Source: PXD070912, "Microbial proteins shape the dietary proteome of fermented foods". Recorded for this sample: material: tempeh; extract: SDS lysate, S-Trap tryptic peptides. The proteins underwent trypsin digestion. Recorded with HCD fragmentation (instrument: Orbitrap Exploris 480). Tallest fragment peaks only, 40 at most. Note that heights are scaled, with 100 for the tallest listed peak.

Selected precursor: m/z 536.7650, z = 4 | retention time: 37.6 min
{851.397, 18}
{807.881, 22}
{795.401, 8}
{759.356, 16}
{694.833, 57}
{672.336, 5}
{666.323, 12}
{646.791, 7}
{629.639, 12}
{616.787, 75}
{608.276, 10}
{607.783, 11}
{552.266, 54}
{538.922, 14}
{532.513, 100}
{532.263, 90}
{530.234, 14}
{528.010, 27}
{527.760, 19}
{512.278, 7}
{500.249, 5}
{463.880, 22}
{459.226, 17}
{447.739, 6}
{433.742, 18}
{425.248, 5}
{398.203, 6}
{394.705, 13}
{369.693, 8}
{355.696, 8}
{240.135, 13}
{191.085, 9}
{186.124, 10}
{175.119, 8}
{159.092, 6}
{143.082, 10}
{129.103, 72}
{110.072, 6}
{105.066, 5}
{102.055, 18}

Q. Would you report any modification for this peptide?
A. No modification to report.

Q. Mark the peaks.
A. 175.119 y(1) +R, 394.705 y(6)²⁺, 459.226 y(7)²⁺ +E, 552.266 y(8)²⁺ +W, 616.787 y(9)²⁺ +E, 666.323 y(10)²⁺ +V, 694.833 y(11)²⁺ +G, 759.356 y(12)²⁺ +E, 807.881 y(13)²⁺ +P, 538.922 y(13)³⁺, 851.397 y(14)²⁺ +S, 629.639 y(16)³⁺ +GK, 672.336 y(17)³⁺ +K, 607.783 y(9)-H2O²⁺, 608.276 y(9)-NH3²⁺, 240.135 b(2)-H2O, 425.248 b(4)-H2O, 512.278 b(5)-H2O, 369.693 b(7)-H2O²⁺, 795.401 b(8)-H2O, 398.203 b(8)-H2O²⁺, 447.739 b(9)-H2O²⁺, 102.055 a(1), 532.263 parent-H2O⁴⁺, 532.513 parent-NH3⁴⁺, 186.124 internal KG, 159.092 imm(W)

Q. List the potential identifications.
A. EKGKSPEGVEWEQEEARR
P(correct): 0.99

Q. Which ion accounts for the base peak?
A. The ion observed at m/z 532.513 is parent-NH3⁴⁺. It represents the whole peptide after loss of ammonia.